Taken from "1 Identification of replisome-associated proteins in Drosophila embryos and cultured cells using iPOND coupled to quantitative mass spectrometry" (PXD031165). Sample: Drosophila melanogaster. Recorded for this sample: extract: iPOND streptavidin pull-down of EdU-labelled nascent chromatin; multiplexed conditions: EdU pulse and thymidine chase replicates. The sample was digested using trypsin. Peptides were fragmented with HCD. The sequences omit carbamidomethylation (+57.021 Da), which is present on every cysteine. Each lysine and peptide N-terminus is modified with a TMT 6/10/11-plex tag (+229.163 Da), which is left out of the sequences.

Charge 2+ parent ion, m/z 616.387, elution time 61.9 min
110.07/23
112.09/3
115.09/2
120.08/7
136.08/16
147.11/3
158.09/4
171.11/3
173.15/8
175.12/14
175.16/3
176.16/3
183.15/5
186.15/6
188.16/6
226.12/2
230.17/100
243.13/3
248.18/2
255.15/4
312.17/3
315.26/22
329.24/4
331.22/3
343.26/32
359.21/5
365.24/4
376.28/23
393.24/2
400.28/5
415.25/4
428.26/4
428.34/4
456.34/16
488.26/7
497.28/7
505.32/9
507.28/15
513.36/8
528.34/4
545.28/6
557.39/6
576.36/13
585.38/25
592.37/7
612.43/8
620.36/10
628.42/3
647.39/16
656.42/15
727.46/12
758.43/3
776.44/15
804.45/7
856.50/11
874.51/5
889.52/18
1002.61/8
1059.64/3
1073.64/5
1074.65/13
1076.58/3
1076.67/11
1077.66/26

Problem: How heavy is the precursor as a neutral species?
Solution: 1230.759 Da; that is (m/z − 1.00728) times 2.

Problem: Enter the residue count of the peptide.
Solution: 7 residues.

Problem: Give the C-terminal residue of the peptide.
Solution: K = lysine.

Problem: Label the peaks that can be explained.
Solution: 376.28 is y1+ +K; 505.32 is y2+ +E; 576.36 is y3+ +A; 647.39 is y4+ +A; 776.44 is y5+ +E; 889.52 is y6+ +L; 343.26 is b1+ +L; 456.34 is b2+ +L; 585.38 is b3+ +E; 656.42 is b4+ +A; 727.46 is b5+ +A; 856.50 is b6+ +E; 758.43 is y5-H2O+; 315.26 is a1+; 428.34 is a2+; 557.39 is a3+; 628.42 is a4+; 230.17 is whole tag

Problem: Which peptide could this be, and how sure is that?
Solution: LLEAAEK (prob. 0.95)

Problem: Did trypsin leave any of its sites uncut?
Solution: No.